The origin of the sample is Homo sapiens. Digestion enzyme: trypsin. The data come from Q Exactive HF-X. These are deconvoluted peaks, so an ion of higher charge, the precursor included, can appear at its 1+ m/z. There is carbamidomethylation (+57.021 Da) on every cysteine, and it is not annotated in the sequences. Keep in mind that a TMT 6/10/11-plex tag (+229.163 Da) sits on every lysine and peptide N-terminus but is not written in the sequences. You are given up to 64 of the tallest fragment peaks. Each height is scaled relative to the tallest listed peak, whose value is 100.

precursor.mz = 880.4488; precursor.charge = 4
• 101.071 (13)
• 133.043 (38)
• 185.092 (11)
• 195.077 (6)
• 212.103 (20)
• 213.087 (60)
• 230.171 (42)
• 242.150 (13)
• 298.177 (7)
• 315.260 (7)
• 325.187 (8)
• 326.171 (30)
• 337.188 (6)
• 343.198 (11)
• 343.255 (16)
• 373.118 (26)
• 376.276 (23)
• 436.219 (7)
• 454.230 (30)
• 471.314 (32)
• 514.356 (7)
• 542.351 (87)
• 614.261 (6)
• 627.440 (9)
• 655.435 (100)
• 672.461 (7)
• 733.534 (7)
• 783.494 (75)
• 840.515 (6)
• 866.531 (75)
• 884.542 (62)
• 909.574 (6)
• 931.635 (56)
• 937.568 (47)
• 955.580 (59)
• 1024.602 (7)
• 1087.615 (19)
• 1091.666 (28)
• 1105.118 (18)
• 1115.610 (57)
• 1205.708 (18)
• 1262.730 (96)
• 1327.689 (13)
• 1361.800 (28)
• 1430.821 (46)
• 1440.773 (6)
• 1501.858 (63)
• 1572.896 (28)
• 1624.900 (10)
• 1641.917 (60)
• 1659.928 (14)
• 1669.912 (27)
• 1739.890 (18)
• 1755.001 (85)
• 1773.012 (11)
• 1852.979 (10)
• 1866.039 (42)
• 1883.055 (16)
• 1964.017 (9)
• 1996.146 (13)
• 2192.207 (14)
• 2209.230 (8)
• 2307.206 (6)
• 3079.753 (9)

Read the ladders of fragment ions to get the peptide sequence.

From precursor m/z 880.4488 and charge 4+, the neutral mass comes to 3517.766 Da.

y ions: C-terminus first, starting mass water plus a proton (19.018):
y1 376.276: +357.258 = K(+229.16)
y2 733.534: +357.258 = K(+229.16)
y4 931.635: +198.101 = a mass that would fit P + T
y5 1091.666: +160.031 = C(+57.02)
y6 1205.708: +114.042 = N
y7 1262.730: +57.022 = G
y8 1361.800: +99.070 = V
Remainder from the last y ion to MH+: 2156.97 = an unread stretch

We read the b series from the N-terminus, starting from a proton (1.007):
b1 343.255: +342.248 = L/I with the terminal +229.16
b2 471.314: +128.059 = Q
b3 542.351: +71.037 = A
b4 655.435: +113.084 = L/I
b5 783.494: +128.059 = Q
b6 884.542: +101.048 = T
b7 955.580: +71.038 = A
b8 1115.610: +160.030 = C(+57.02)
b10 1327.689: +212.079 = a mass that would fit D + P
b11 1440.773: +113.084 = L/I

Given the precursor mass, the b ion at 1440.773 and the y ion at 1361.800 break bonds that are 717.21 apart: an unread stretch

What the steps support is LQALQTAC<212.079>L<717.21>VGNC<198.101>KK; they leave the rest open. Each L may be isoleucine.

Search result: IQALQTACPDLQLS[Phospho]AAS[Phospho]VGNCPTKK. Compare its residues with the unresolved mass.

212.079 Da is PD, whose residues add up to 212.080.
717.21 Da is QLS[Phospho]AAS[Phospho], whose residues add up to 717.214.
198.101 Da is PT, whose residues add up to 198.100.
The whole peptide comes to 3517.768 Da, against 3517.766 measured.

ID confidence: 99%
Labelled peaks: 655.435 [b4+], 1262.730 [y7+], 542.351 [b3+], 783.494 [b5+], 866.531 [b6-H2O+], 1501.858 [y10-H3PO4+], 884.542 [b6+], 213.087 [PD internal], 955.580 [b7+], 1115.610 [b8+], 931.635 [y4+], 937.568 [b7-H2O+], 1430.821 [y9-H3PO4+], 230.171 [cleaved tag], 133.043 [imm. C(cam)], 471.314 [b2+], 454.230 [PDLQ internal], 326.171 [PDL internal], 1361.800 [y8+], 1572.896 [y11-H3PO4+], 1091.666 [y5+], 373.118 [CPD internal], 376.276 [y1+], 1087.615 [a8+], 1739.890 [y12-H3PO4+], 1205.708 [y6+], 343.255 [b1+], 242.150 [LQ internal], 1327.689 [b10+], 101.071 [imm. Q], 185.092 [PD-CO internal], 343.198 [LQT internal], 1852.979 [y13-H3PO4+], 627.440 [a4+], 325.187 [LQT-H2O internal], 315.260 [a1+], 514.356 [a3+], 733.534 [y2+], 1440.773 [b11+]